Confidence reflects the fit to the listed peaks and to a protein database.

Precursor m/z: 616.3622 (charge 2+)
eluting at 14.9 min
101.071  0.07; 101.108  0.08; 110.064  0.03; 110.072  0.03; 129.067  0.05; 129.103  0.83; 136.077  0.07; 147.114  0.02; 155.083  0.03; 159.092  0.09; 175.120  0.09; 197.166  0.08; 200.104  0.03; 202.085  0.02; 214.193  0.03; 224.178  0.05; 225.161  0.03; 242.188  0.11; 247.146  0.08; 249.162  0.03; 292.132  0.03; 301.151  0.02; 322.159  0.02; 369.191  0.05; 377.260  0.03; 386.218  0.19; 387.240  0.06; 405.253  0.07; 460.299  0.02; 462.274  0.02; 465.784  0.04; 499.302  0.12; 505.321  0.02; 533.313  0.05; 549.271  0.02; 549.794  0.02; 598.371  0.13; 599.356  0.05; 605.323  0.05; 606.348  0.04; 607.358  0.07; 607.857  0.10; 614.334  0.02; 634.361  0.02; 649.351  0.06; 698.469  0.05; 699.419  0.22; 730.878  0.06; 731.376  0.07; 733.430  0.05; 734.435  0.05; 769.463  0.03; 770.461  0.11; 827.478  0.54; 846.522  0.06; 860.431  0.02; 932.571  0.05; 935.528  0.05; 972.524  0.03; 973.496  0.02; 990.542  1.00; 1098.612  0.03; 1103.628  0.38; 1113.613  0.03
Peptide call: KLYGATVIPNR, firm
Theoretical neutral mass: 1230.7085 Da; Mass error: +1.1 ppm; Intensity explained: 65%; Bonds covered: 9 of 10; Order not shown by the fragments: P9-N10
Peak labels:
175.120	y1
386.218	y3
499.302	y4
598.371	y5
699.419	y6
770.461	y7
827.478	y8
990.542	y9
1103.628	y10
242.188	b2
405.253	b3
462.274	b4
533.313	b5
634.361	b6
733.430	b7
846.522	b8
369.191	y3-NH3
972.524	y9-H2O
224.178	b2-H2O
225.161	b2-NH3
387.240	b3-H2O
101.108	a1
214.193	a2
377.260	a3
607.358	parent-H2O++
607.857	parent-NH3++
101.071	int(GA-CO)
129.067	int(GA)
292.132	int(YGA)
136.077	Y immonium

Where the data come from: The specimen is from Acididesulfobacillus acetoxydans. Sample details: strain: DSM 29876; material: cells; medium: anoxic basal medium with glycerol and yeast extract; time: mid-exponential phase; treatment: sulfate as electron acceptor (20 mM sulfate). The peptides result from digestion with trypsin. Spectra were recorded on Orbitrap Exploris 480 using HCD fragmentation.